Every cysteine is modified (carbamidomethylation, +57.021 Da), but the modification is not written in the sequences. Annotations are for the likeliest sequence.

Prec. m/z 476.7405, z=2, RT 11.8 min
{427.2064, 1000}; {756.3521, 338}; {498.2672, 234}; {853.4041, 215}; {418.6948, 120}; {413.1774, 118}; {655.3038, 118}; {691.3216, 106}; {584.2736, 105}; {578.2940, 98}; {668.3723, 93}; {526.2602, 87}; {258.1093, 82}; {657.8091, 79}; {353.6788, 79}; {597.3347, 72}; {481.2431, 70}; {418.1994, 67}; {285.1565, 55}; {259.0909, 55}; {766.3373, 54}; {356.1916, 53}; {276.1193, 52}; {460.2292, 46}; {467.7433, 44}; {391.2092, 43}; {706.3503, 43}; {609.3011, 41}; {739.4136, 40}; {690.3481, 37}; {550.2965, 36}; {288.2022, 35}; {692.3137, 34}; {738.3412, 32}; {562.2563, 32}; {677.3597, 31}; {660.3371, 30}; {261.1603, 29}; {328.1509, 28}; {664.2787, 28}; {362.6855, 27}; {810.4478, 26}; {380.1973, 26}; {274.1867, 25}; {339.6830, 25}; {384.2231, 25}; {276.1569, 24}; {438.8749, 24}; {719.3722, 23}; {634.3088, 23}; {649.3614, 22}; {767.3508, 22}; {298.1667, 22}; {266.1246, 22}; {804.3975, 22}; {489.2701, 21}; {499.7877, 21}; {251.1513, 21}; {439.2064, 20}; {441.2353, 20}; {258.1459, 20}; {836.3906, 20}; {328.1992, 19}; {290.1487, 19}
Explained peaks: y2+ +QE 276.12, y3+ +H 413.18, y4+ +L 526.26, y5+ +E 655.30, y5++ 328.15, y6+ +T 756.35, y7+ +P 853.40, y7++ 427.21, b6+ 677.36, y2-H2O+ 258.11, y2-NH3+ 259.09, y6-H2O+ 738.34, y7-H2O++ 418.20, y7-NH3++ 418.69, a6+ 649.36, LH internal 251.15, HQ internal 266.12, PTEL internal 441.24, TELH internal 481.24, PTELH internal 578.29, PTELHQ internal 706.35
Proposed sequence: VPTELHQE (very strong, 99%)
PTMs: none | Elemental formula: C41H65N11O15 | Theoretical neutral mass: 951.4662 Da | Precursor mass error: +0.3 ppm | From protein: Glycosyl transferase, group 1 (MXAN_2992, Q1D822) | Species: Myxococcus xanthus

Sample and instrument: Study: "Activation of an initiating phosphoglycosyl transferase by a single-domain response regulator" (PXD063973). The sample analysed here came from Myxococcus xanthus DK 1622. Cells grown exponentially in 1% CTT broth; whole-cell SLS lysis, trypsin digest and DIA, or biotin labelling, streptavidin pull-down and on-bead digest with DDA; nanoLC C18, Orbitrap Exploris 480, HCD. Sample details: strain: DK1622 background; material: cells. Digested with trypsin. Acquisition: HCD on Orbitrap Exploris 480.